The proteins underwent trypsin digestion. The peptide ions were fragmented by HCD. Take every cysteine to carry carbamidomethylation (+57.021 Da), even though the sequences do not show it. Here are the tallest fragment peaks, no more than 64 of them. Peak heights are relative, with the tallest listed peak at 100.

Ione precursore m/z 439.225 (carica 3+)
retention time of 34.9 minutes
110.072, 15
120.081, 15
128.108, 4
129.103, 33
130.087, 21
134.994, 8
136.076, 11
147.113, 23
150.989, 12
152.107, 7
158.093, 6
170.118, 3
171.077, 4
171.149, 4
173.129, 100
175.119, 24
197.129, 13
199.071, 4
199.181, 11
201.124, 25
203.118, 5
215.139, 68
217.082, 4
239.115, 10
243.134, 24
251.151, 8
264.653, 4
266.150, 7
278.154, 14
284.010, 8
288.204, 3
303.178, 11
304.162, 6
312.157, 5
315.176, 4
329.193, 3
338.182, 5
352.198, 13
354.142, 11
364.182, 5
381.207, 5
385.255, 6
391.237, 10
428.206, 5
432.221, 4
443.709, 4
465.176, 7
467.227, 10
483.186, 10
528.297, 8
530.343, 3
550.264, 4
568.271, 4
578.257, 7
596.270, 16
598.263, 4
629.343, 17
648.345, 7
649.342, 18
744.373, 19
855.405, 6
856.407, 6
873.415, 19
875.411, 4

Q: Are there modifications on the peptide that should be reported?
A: No.

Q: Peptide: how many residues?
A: Its length is 11 residues.

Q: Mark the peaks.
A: 147.113 = y1+; 278.154 = y2+; 391.237 = y3+; 528.297 = y4+; 264.653 = y4++; 629.343 = y5+; 315.176 = y5++; 744.373 = y6+; 873.415 = y7+; 243.134 = b2+; 129.103 = y1-H2O+; 130.087 = y1-NH3+; 855.405 = y7-H2O+; 428.206 = y7-H2O++; 312.157 = b3-H2O+; 215.139 = a2+; 352.198 = internal-THI; 354.142 = internal-DTH; 467.227 = internal-DTHI; 483.186 = internal-EDTH; 110.072 = immonium H; 856.407 = y7-H2O+ isotope

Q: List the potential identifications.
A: LESLEDTHIMK
Match confidence: confident

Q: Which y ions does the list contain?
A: y1, y2, y3, y4, y5, y6 and y7.

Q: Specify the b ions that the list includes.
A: b2.